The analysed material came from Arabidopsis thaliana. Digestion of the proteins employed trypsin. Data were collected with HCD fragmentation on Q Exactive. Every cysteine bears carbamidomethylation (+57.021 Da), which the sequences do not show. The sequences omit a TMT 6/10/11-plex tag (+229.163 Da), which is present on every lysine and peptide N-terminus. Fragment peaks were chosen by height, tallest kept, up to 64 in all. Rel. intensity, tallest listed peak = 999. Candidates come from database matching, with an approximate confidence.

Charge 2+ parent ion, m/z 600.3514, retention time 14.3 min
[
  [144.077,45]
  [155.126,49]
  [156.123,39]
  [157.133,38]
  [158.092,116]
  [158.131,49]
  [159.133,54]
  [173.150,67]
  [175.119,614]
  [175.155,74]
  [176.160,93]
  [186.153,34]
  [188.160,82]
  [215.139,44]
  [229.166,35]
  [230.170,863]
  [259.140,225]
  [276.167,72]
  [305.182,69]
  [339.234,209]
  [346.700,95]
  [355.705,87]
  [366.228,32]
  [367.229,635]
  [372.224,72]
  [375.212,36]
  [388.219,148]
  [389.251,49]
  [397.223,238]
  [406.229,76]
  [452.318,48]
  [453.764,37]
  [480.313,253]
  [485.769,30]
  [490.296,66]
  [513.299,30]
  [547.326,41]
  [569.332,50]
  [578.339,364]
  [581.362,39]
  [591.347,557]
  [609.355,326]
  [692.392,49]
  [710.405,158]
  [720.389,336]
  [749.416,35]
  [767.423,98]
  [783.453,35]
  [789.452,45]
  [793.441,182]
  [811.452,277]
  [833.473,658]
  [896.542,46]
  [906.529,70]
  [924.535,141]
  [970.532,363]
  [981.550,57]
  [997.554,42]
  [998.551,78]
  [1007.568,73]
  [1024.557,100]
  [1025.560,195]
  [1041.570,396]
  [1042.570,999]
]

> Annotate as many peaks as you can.
y1	175.12
y2	276.17
y3	389.25
y4	490.30
y5	591.35
y6	720.39
y7	833.47
b1	367.23
b2	480.31
b3	609.36
b4	710.41
b4^2+	355.71
b5	811.45
b5^2+	406.23
b6	924.54
b7^2+	513.30
y1-NH3	158.09
y2-NH3	259.14
y3-NH3	372.22
b4-H2O	692.39
b4-H2O^2+	346.70
b5-H2O	793.44
b5-H2O^2+	397.22
b6-H2O	906.53
b6-H2O^2+	453.76
b7-H2O	1007.57
a1	339.23
a2	452.32
a3	581.36
a5	783.45
a6	896.54
TL internal	215.14
intact tag	230.17

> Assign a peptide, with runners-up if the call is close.
HIETTLTR
Estimated confidence: 99%
Other contenders: none

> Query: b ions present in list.
b1, b2, b3, b4, b5, b6 and b7.

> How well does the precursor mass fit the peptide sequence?
The error is +0.8 ppm relative to the theoretical m/z of 600.3509.

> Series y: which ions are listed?
y1, y2, y3, y4, y5, y6 and y7.